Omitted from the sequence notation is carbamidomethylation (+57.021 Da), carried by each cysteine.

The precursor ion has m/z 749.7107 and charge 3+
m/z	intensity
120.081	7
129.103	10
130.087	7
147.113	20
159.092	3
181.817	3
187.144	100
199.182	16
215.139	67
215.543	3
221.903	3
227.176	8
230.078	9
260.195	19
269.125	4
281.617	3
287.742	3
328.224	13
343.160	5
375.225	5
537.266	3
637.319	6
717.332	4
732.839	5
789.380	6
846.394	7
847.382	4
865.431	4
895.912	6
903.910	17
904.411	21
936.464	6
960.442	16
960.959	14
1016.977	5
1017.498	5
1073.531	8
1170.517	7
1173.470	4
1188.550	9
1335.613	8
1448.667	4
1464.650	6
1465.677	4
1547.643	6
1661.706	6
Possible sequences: {"TLILN(deam)NLEFDHADIFDDLK": 0.90, "TLILNN(deam)LEFDHADIFDDLK": 0.10}
The peaks do not settle the modification site.
Modifications: deamidation on N5
Taxon: Escherichia coli
Residues the ladder does not order: T1-L2, D13-I14, F15-D16
Identified fragments for the leading candidate:
* 187.144 = a2
* 215.139 = b2
* 904.411 = y15++ isotope
* 147.113 = y1
* 260.195 = y2
* 903.910 = y15++
* 199.182 = LI-CO internal
* 960.442 = y16++
* 328.224 = b3
* 129.103 = y1-H2O
* 230.078 = N(deam)N internal
* 1188.550 = y10
* 1073.531 = y9
* 227.176 = LI internal
* 1335.613 = y11
* 130.087 = y1-NH3
* 120.081 = F immonium
* 846.394 = y14++
* 789.380 = y13++
* 637.319 = y5
* 936.464 = y8
* 1464.650 = y12
* 375.225 = y3
* 732.839 = y12++
* 343.160 = LN(deam)N internal
* 1016.977 = y17++
* 865.431 = y7
* 537.266 = y9++

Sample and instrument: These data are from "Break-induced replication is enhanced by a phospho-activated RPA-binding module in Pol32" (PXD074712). Species listed for the study: Escherichia coli and Saccharomyces cerevisiae. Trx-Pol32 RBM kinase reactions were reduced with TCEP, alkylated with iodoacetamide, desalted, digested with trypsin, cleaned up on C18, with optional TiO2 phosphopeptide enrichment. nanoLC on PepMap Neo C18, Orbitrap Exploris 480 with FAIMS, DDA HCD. Sample details: material: recombinant Trx-Pol32 RBM (aa 248-264) fusion protein expressed in E. coli; treatment: in vitro kinase reaction with TAP-tagged Cka2. Protease for the digest: trypsin. Data were collected with HCD fragmentation on Orbitrap Exploris 480.